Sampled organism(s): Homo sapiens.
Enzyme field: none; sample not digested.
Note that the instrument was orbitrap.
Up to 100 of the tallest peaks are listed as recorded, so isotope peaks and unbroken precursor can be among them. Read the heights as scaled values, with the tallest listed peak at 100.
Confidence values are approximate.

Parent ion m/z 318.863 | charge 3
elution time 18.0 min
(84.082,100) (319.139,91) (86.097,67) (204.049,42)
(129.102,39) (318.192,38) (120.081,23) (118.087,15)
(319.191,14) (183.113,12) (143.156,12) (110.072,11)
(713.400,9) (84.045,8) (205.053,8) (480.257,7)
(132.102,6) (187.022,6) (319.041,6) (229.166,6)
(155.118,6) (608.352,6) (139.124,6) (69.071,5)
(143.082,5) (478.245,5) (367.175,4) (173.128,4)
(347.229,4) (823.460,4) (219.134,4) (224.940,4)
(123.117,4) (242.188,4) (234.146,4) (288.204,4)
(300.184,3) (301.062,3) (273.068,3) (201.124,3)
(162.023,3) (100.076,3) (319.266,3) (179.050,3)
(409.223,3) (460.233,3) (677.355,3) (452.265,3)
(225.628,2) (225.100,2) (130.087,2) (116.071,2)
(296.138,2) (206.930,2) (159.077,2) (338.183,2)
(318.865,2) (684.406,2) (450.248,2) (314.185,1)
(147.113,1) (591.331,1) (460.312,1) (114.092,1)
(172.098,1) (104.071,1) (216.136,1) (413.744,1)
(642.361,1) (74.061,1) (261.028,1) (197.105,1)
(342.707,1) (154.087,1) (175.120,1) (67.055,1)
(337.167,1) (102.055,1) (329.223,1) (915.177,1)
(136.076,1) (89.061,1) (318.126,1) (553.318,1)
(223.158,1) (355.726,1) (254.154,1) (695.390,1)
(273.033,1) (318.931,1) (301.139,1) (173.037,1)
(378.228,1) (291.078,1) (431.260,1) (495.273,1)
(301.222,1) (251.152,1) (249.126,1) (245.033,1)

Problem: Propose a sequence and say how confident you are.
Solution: KAASHIKSI
How sure: 99%
Not ruled out: none found

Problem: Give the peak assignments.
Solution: 84.082 -> imm K-17; 86.097 -> imm L/I; 110.072 -> imm H; 114.092 -> y(1)-18; 132.102 -> y(1); 183.113 -> b(2)-17; 201.124 -> y(2)-18; 219.134 -> y(2); 296.138 -> internal ASH; 318.865 -> p^3; 329.223 -> y(3)-18; 338.183 -> internal SHI; 342.707 -> y(6)^2; 347.229 -> y(3); 367.175 -> internal AASH; 378.228 -> y(7)^2; 409.223 -> internal ASHI; 413.744 -> y(8)^2; 460.312 -> y(4); 478.245 -> b(5)-17; 495.273 -> b(5); 591.331 -> b(6)-17; 608.352 -> b(6); 684.406 -> y(6)

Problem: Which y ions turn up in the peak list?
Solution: y1, y2, y3, y4, y6, y7 and y8.

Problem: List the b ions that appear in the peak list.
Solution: b5 and b6.

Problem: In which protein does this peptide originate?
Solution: Replication termination factor 2 (RTF2, Q9BY42), residues 77 to 85.